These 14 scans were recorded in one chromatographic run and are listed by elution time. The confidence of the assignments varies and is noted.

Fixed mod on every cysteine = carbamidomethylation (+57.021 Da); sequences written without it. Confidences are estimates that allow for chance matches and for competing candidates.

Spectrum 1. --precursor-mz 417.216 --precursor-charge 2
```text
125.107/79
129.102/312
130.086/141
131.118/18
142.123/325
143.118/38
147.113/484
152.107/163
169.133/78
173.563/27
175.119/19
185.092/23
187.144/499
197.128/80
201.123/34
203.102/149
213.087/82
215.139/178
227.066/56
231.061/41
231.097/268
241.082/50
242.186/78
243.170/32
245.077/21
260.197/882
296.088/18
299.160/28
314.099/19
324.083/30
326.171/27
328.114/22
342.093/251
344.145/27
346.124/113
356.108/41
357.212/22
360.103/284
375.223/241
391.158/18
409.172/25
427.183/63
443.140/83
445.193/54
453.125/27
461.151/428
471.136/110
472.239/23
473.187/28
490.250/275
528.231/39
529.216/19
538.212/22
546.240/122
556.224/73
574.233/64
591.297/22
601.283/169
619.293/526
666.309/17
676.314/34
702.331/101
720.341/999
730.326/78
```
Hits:
- LTEDDLK [about even]
- LTDEDLK [less likely]
These differ by one swap of neighbours.
Precursor neutral mass: 832.417 Da
Fragment ions for the first candidate: 147.113 y(1)+, 260.197 y(2)+, 375.223 y(3)+, 490.250 y(4)+, 619.293 y(5)+, 720.341 y(6)+, 215.139 b(2)+, 574.233 b(5)+, 129.102 y(1)-H2O+, 130.086 y(1)-NH3+, 242.186 y(2)-H2O+, 243.170 y(2)-NH3+, 357.212 y(3)-H2O+, 472.239 y(4)-H2O+, 601.283 y(5)-H2O+, 702.331 y(6)-H2O+, 197.128 b(2)-H2O+, 326.171 b(3)-H2O+, 556.224 b(5)-H2O+, 187.144 a(2)+, 546.240 a(5)+, 203.102 TE-CO internal, 213.087 TE-H2O internal, 227.066 ED-H2O internal, 231.061 DD internal, 231.097 TE internal, 245.077 ED internal, 328.114 TED-H2O internal, 342.093 EDD-H2O internal, 344.145 DDL internal, 346.124 TED internal, 360.103 EDD internal, 461.151 TEDD internal, 473.187 EDDL internal

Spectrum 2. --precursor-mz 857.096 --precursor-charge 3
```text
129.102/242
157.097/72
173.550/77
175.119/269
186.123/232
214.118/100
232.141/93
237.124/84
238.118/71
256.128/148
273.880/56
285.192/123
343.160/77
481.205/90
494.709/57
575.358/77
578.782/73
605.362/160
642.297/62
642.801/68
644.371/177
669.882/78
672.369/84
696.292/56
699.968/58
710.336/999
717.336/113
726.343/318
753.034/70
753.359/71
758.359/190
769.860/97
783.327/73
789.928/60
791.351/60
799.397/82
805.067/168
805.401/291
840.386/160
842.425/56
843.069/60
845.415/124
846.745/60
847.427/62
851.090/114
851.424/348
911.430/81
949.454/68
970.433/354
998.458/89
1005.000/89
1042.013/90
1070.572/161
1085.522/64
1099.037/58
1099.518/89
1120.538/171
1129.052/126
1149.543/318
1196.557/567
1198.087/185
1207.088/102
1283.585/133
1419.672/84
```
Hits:
- GVGVSSGGWGEEEERKPRPIGTER [highly likely]
Molecular formula: C108H173N35O38; Intensity explained: 34%; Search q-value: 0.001; Precursor neutral mass: 2568.266 Da
Fragment ions: 175.119 y(1)+, 672.369 y(6)+, 605.362 y(10)++, 669.882 y(11)++, 1042.013 y(18)++, 1085.522 y(19)++, 1129.052 y(20)++, 1207.088 y(22)++, 805.067 y(22)+++, 157.097 b(2)+, 214.118 b(3)+, 949.454 b(18)++, 1198.087 b(23)++, 789.928 y(13)-H2O++, 1005.000 y(17)-NH3++, 1120.538 y(20)-NH3++, 129.102 a(2)+, 186.123 a(3)+, 851.090 precursor-H2O+++, 851.424 precursor-NH3+++, 805.401 y(22)+++ isotope
Likely also present: SSSPASPTSASSSVMSSR (2+), giving 753.359 y(7)+, 840.386 y(8)+, 911.430 y(9)+, 998.458 y(10)+, 1196.557 y(12)+, 1283.585 y(13)+

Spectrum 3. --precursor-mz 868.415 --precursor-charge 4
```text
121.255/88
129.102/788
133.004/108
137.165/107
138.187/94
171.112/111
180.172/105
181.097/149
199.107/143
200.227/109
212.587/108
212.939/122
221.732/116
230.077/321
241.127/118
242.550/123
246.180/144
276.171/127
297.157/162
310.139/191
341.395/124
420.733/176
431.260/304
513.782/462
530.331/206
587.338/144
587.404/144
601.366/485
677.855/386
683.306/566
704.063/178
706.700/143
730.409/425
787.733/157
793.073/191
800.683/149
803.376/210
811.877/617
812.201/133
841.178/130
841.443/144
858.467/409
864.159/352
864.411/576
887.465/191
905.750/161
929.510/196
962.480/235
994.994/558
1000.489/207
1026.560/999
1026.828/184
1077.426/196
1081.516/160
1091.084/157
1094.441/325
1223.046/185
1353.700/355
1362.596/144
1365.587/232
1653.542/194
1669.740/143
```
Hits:
- NDNQDYKSEPYKSESGFKPTEPAQEAVGQVK [highly likely]
Molecular formula: C150H228N40O55; Intensity explained: 58%; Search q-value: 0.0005; Precursor neutral mass: 3469.631 Da
Fragment ions: 246.180 y(2)+, 431.260 y(4)+, 530.331 y(5)+, 601.366 y(6)+, 730.409 y(7)+, 858.467 y(8)+, 929.510 y(9)+, 1026.560 y(10)+, 513.782 y(10)++, 1353.700 y(13)+, 994.994 y(19)++, 793.073 y(22)+++, 1000.489 y(27)+++, 230.077 b(2)+, 1094.441 b(9)+, 1223.046 b(21)++, 129.102 y(1)-H2O+, 841.443 y(8)-NH3+, 420.733 y(8)-H2O++, 1362.596 b(24)-NH3++, 864.159 precursor-NH3++++, 171.112 AV internal, 181.097 PT-H2O internal, 199.107 PT internal, 276.171 FK internal, 297.157 PAQ internal, 864.411 precursor-NH3++++ isotope

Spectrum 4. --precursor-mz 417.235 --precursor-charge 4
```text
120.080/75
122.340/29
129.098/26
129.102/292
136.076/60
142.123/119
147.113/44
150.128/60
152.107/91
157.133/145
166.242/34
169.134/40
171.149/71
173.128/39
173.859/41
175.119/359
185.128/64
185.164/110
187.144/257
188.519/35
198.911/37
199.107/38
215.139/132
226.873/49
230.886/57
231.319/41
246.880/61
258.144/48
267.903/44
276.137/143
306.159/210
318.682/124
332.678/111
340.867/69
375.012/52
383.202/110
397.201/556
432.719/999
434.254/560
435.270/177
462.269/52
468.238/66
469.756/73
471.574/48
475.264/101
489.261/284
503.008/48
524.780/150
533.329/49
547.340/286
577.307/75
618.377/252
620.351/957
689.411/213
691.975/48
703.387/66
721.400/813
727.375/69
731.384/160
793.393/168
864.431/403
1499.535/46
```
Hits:
- HGRAEIEALAALKMR [almost certain]
Molecular formula: C71H124N24O20S; Intensity explained: 49%; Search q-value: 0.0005; Protein's organism: Homo sapiens; Precursor neutral mass: 1664.911 Da
Fragment ions: 175.119 y(1)+, 306.159 y(2)+, 434.254 y(3)+, 547.340 y(4)+, 618.377 y(5)+, 689.411 y(6)+, 276.137 b(5)++, 332.678 b(6)++, 793.393 b(7)+, 397.201 b(7)++, 864.431 b(8)+, 432.719 b(8)++, 489.261 b(9)++, 524.780 b(10)++, 157.133 AL-CO internal, 185.128 AL internal

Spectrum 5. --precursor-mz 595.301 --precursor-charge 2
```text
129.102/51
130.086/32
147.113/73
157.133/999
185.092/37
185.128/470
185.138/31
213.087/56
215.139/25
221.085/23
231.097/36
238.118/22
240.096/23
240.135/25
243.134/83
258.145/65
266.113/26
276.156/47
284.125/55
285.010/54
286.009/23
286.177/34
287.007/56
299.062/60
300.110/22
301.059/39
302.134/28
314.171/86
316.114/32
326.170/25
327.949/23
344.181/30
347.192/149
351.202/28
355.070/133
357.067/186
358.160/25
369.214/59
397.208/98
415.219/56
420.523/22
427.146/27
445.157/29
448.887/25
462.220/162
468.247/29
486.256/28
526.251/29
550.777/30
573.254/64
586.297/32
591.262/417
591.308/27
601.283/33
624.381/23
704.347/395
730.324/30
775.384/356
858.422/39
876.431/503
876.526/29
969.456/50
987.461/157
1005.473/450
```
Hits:
- ALETAIEDAEK [almost certain]
Molecular formula: C50H84N12O21; Intensity explained: 82%; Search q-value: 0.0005; Precursor neutral mass: 1188.587 Da
Fragment ions: 147.113 y(1)+, 276.156 y(2)+, 347.192 y(3)+, 462.220 y(4)+, 591.262 y(5)+, 704.347 y(6)+, 775.384 y(7)+, 876.431 y(8)+, 1005.473 y(9)+, 185.128 b(2)+, 314.171 b(3)+, 415.219 b(4)+, 486.256 b(5)+, 129.102 y(1)-H2O+, 130.086 y(1)-NH3+, 258.145 y(2)-H2O+, 573.254 y(5)-H2O+, 858.422 y(8)-H2O+, 987.461 y(9)-H2O+, 550.777 y(10)-H2O++, 397.208 b(4)-H2O+, 468.247 b(5)-H2O+, 157.133 a(2)+, 286.177 a(3)+, 586.297 precursor-H2O++, 213.087 ET-H2O internal, 215.139 LE-CO internal, 231.097 ET internal, 243.134 LE internal, 284.125 ETA-H2O internal, 302.134 ETA internal, 316.114 EDA internal, 326.170 LET-H2O internal, 344.181 LET internal, 358.160 IED internal, 445.157 EDAE internal

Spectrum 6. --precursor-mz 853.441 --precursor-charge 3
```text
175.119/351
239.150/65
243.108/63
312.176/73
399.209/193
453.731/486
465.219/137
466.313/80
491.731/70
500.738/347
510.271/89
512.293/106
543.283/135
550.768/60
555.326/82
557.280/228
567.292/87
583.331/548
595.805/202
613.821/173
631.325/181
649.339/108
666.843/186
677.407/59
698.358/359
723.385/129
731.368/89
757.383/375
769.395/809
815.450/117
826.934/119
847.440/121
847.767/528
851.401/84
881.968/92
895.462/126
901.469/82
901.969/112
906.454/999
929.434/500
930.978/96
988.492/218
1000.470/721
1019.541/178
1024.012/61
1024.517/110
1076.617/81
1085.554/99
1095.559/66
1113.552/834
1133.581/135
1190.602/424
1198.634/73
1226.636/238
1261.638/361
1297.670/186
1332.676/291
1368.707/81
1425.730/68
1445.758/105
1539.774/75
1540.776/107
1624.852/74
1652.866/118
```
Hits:
- VRDLASDGDALLAAGNLHADALSHR [almost certain]
Molecular formula: C107H176N36O37; Intensity explained: 94%; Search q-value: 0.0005; Precursor neutral mass: 2557.301 Da
Fragment ions: 175.119 y(1)+, 312.176 y(2)+, 399.209 y(3)+, 512.293 y(4)+, 583.331 y(5)+, 698.358 y(6)+, 769.395 y(7)+, 906.454 y(8)+, 453.731 y(8)++, 1019.541 y(9)+, 510.271 y(9)++, 1133.581 y(10)+, 567.292 y(10)++, 1190.602 y(11)+, 595.805 y(11)++, 1261.638 y(12)+, 631.325 y(12)++, 1332.676 y(13)+, 666.843 y(13)++, 1445.758 y(14)+, 723.385 y(14)++, 815.450 y(16)++, 901.469 y(18)++, 555.326 b(5)+, 757.383 b(7)+, 929.434 b(9)+, 465.219 b(9)++, 1000.470 b(10)+, 500.738 b(10)++, 1113.552 b(11)+, 557.280 b(11)++, 1226.636 b(12)+, 613.821 b(12)++, 1297.670 b(13)+, 649.339 b(13)++, 1368.707 b(14)+, 1425.730 b(15)+, 1539.774 b(16)+, 1652.866 b(17)+, 826.934 b(17)++, 895.462 b(18)++, 930.978 b(19)++, 988.492 b(20)++, 1024.012 b(21)++, 1085.554 y(22)-H2O++, 239.150 b(2)-NH3+, 491.731 b(10)-H2O++, 1198.634 a(12)+, 847.440 precursor-H2O+++, 847.767 precursor-NH3+++, 243.108 AGN internal, 901.969 y(18)++ isotope, 1024.517 b(21)++ isotope, 1540.776 b(16)+ isotope

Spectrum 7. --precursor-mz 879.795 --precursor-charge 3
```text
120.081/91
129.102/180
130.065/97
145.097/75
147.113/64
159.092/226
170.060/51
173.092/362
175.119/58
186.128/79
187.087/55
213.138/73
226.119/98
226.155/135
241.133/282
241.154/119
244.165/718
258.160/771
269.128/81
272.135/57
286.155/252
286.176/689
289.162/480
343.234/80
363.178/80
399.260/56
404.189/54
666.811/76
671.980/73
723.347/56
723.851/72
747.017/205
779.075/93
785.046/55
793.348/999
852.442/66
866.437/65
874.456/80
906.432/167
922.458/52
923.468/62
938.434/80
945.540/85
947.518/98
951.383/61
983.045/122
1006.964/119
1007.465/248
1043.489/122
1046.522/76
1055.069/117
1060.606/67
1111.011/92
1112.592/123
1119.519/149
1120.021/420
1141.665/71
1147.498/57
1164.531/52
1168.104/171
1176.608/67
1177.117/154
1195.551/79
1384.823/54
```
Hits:
- WVQDGSPAHSSTPVKIDTLQFVPK [highly likely]
Molecular formula: C120H185N31O36; Intensity explained: 34%; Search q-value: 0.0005; Precursor neutral mass: 2636.363 Da
Fragment ions: 147.113 y(1)+, 244.165 y(2)+, 343.234 y(3)+, 947.518 y(8)+, 1060.606 y(9)+, 1384.823 y(12)+, 983.045 y(18)++, 1055.069 y(20)++, 1112.592 y(21)++, 1176.608 y(22)++, 286.155 b(2)+, 129.102 y(1)-H2O+, 226.155 y(2)-H2O+, 1168.104 y(22)-NH3++, 258.160 a(2)+, 120.081 immonium F, 159.092 immonium W, 1177.117 y(22)++ isotope

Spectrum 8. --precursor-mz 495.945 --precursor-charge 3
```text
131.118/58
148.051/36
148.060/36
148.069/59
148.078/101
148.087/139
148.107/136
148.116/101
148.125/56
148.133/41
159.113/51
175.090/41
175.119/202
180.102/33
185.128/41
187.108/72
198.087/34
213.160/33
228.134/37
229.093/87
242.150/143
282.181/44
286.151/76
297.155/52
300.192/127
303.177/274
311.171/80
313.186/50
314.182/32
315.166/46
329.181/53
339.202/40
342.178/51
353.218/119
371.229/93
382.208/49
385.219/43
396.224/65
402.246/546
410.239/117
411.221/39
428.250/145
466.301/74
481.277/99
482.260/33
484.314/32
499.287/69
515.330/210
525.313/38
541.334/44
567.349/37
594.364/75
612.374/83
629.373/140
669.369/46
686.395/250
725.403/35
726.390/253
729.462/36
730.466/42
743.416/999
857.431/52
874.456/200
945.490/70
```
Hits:
- IQSVLAMGGNLVQR [almost certain]
Molecular formula: C63H112N20O19S; Intensity explained: 74%; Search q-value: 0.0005; Precursor neutral mass: 1484.813 Da
Fragment ions: 175.119 y(1)+, 303.177 y(2)+, 402.246 y(3)+, 515.330 y(4)+, 629.373 y(5)+, 686.395 y(6)+, 874.456 y(8)+, 945.490 y(9)+, 242.150 b(2)+, 329.181 b(3)+, 428.250 b(4)+, 541.334 b(5)+, 612.374 b(6)+, 743.416 b(7)+, 286.151 y(2)-NH3+, 385.219 y(3)-NH3+, 669.369 y(6)-NH3+, 857.431 y(8)-NH3+, 311.171 b(3)-H2O+, 410.239 b(4)-H2O+, 411.221 b(4)-NH3+, 594.364 b(6)-H2O+, 725.403 b(7)-H2O+, 726.390 b(7)-NH3+, 159.113 SV-CO internal, 185.128 LA internal, 187.108 SV internal, 213.160 VL internal, 228.134 NL internal, 229.093 GGN internal, 282.181 SVL-H2O internal, 297.155 QSV-H2O internal, 300.192 SVL internal, 315.166 QSV internal, 342.178 GGNL internal, 371.229 SVLA internal

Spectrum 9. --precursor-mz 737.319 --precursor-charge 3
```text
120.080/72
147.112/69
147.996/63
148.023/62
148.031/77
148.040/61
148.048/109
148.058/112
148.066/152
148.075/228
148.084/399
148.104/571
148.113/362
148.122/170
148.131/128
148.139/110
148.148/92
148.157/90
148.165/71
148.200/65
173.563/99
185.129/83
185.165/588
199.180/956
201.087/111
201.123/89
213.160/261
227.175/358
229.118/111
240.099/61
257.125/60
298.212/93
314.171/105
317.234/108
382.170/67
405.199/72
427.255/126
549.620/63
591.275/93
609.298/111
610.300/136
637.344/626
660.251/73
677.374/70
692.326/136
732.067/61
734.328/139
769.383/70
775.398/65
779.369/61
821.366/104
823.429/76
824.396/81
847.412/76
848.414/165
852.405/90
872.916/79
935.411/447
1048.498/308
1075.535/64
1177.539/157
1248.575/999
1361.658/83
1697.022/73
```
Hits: no confident match
Precursor neutral mass: 2208.935 Da

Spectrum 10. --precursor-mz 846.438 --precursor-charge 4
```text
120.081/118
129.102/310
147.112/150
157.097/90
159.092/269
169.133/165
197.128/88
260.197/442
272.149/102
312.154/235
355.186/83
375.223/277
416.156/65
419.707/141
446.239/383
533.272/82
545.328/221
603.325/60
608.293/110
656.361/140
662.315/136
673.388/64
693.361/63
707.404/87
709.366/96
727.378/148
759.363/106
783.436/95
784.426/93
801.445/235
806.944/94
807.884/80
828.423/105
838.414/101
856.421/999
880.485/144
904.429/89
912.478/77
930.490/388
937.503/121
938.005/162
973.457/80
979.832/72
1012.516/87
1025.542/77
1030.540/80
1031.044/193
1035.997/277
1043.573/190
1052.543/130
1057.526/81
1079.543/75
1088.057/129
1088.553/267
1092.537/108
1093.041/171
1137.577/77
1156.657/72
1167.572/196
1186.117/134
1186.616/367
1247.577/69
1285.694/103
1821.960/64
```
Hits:
- GVPPPPGPPSEPVDWNFAQKELLEQQGIDIK [almost certain]
Molecular formula: C155H236N38O47; Intensity explained: 62%; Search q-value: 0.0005; Protein's organism: Homo sapiens; Precursor neutral mass: 3381.723 Da
Fragment ions: 147.112 y(1)+, 260.197 y(2)+, 375.223 y(3)+, 545.328 y(5)+, 673.388 y(6)+, 801.445 y(7)+, 930.490 y(8)+, 1043.573 y(9)+, 1156.657 y(10)+, 1285.694 y(11)+, 707.404 y(12)++, 806.944 y(14)++, 880.485 y(15)++, 937.503 y(16)++, 1030.540 y(17)++, 1088.057 y(18)++, 1186.117 y(20)++, 157.097 b(2)+, 1012.516 b(11)+, 656.361 y(6)-NH3+, 783.436 y(7)-H2O+, 784.426 y(7)-NH3+, 912.478 y(8)-H2O+, 1079.543 y(18)-NH3++, 129.102 a(2)+, 169.133 VP-CO internal, 197.128 VP internal, 312.154 PVD internal, 416.156 DWN internal, 446.239 PPPPG internal, 533.272 PPGPPS internal, 120.081 immonium F, 159.092 immonium W, 938.005 y(16)++ isotope, 1031.044 y(17)++ isotope, 1088.553 y(18)++ isotope, 1186.616 y(20)++ isotope

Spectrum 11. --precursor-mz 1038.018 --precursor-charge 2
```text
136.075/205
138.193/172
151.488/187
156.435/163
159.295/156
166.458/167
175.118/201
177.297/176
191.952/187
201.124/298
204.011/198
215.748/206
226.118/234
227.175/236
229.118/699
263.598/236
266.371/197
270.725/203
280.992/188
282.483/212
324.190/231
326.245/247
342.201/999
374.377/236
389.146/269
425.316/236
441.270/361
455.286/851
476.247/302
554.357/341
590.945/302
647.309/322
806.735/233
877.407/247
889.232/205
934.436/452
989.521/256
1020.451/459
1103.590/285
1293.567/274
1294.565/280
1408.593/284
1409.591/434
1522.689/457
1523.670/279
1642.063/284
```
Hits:
- EVLLVLDCLNQMGNTEAR [almost certain]
Molecular formula: C86H147N25O30S2; Intensity explained: 50%; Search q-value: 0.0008; Precursor neutral mass: 2074.021 Da
Fragment ions: 175.118 y(1)+, 476.247 y(4)+, 647.309 y(6)+, 1020.451 y(9)+, 1293.567 y(11)+, 1408.593 y(12)+, 229.118 b(2)+, 342.201 b(3)+, 455.286 b(4)+, 554.357 b(5)+, 324.190 b(3)-H2O+, 201.124 a(2)+, 326.245 VLL internal, 389.146 LDC internal, 441.270 LVLD internal, 1294.565 y(11)+ isotope, 1409.591 y(12)+ isotope

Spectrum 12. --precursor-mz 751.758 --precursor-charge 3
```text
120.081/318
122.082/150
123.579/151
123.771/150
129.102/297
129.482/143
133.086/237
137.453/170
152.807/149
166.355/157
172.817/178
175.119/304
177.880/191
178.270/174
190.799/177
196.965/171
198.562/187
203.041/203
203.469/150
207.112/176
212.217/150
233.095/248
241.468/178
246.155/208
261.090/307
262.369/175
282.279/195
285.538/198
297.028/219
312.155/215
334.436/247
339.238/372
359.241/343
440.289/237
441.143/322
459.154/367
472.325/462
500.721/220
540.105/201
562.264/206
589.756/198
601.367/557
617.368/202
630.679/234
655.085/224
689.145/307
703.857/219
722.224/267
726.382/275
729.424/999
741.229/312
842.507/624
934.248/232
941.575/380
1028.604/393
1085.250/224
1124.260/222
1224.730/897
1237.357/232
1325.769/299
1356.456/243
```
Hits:
- EMESLPLKTPVSVLQELLAR [almost certain]
Molecular formula: C100H173N25O31S; Intensity explained: 43%; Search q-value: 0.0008; Precursor neutral mass: 2252.252 Da
Fragment ions: 175.119 y(1)+, 246.155 y(2)+, 359.241 y(3)+, 472.325 y(4)+, 601.367 y(5)+, 729.424 y(6)+, 842.507 y(7)+, 941.575 y(8)+, 1028.604 y(9)+, 1224.730 y(11)+, 1325.769 y(12)+, 261.090 b(2)+, 459.154 b(4)-H2O+, 233.095 a(2)+, 339.238 PLK internal, 440.289 PLKT internal

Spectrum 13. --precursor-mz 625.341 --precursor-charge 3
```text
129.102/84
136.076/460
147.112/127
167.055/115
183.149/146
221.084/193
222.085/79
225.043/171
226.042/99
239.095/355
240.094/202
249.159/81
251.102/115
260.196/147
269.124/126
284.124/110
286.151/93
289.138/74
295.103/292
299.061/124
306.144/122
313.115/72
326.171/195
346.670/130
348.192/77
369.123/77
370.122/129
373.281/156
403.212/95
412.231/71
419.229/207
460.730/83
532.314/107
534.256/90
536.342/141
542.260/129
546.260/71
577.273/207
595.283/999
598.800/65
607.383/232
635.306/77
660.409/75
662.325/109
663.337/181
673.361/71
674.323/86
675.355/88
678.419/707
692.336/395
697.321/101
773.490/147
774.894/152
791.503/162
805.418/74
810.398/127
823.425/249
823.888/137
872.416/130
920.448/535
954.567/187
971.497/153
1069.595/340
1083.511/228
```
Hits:
- ERPPDPIDYLAAYLLK [almost certain]
Molecular formula: C88H136N20O25; Intensity explained: 60%; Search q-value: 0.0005; Precursor neutral mass: 1873.001 Da
Fragment ions: 147.112 y(1)+, 260.196 y(2)+, 373.281 y(3)+, 536.342 y(4)+, 607.383 y(5)+, 678.419 y(6)+, 791.503 y(7)+, 954.567 y(8)+, 1069.595 y(9)+, 286.151 b(2)+, 595.283 b(5)+, 692.336 b(6)+, 346.670 b(6)++, 805.418 b(7)+, 403.212 b(7)++, 920.448 b(8)+, 460.730 b(8)++, 1083.511 b(9)+, 542.260 b(9)++, 598.800 b(10)++, 129.102 y(1)-H2O+, 269.124 b(2)-NH3+, 577.273 b(5)-H2O+, 289.138 b(5)-H2O++, 674.323 b(6)-H2O+, 306.144 AAY internal, 326.171 DPI internal, 348.192 YLA internal, 419.229 YLAA internal, 635.306 PPDPID internal, 136.076 immonium Y

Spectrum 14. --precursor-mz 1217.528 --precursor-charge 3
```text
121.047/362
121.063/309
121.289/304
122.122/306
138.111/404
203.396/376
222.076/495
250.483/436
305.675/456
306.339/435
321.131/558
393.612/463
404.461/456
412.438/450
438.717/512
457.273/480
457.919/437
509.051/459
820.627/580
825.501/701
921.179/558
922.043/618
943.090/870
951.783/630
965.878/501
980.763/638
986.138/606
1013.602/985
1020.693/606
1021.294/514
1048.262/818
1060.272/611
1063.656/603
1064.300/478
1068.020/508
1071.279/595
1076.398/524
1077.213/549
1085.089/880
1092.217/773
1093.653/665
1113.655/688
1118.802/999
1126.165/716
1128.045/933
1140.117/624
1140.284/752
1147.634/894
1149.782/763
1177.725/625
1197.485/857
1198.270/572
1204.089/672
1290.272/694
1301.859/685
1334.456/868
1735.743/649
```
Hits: no confident match
Precursor neutral mass: 3649.562 Da

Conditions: The digesting enzyme was trypsin. Instrument = Orbitrap Fusion.